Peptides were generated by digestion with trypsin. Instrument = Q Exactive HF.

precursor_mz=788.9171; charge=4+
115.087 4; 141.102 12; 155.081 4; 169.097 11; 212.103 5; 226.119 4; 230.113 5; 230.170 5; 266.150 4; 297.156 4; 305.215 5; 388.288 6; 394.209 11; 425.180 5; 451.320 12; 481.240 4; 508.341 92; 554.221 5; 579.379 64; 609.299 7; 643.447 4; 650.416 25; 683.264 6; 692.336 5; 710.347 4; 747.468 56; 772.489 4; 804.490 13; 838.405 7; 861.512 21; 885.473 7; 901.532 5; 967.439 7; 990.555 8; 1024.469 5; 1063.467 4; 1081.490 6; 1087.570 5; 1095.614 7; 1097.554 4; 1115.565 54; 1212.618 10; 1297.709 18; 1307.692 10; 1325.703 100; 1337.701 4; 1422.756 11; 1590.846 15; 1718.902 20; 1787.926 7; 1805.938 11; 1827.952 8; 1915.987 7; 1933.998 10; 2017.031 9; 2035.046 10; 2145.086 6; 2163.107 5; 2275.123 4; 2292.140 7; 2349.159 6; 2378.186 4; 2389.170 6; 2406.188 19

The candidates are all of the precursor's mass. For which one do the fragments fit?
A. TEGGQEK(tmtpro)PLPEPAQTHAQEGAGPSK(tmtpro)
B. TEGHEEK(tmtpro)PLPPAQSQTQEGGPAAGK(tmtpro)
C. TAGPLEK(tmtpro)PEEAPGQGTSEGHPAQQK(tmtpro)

The answer is B. In terms of matched b and y ions, the counts are 1 for A, 25 for B and 3 for C.

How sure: almost certain, 99%
Assignments: 141.10 (internal-PA-CO), 155.08 (internal-GP), 169.10 (internal-PA), 212.10 (internal-GGP), 226.12 (internal-GPA), 230.11 (internal-QT), 266.15 (internal-PPA), 297.16 (internal-PAQ), 305.22 (tag ion), 394.21 (internal-PPAQ), 425.18 (b4), 451.32 (y1), 481.24 (internal-PPAQS), 508.34 (y2), 554.22 (b5), 579.38 (y3), 609.30 (internal-PPAQSQ), 643.45 (internal-K(tmtpro)PL), 650.42 (y4), 683.26 (b6), 747.47 (y5), 772.49 (internal-EK(tmtpro)PL), 804.49 (y6), 861.51 (y7), 990.56 (y8), 1087.57 (a7), 1097.55 (b7-H2O), 1115.57 (b7), 1212.62 (b8), 1297.71 (a9), 1307.69 (b9-H2O), 1325.70 (b9), 1422.76 (b10), 1590.85 (b12), 1718.90 (b13), 1787.93 (b14-H2O), 1805.94 (b14), 1827.95 (y16), 1915.99 (b15-H2O), 1934.00 (b15), 2017.03 (b16-H2O), 2035.05 (b16), 2145.09 (b17-H2O), 2163.11 (b17), 2275.12 (b18-NH3), 2292.14 (b18), 2349.16 (b19), 2378.19 (a20), 2389.17 (b20-NH3), 2406.19 (b20)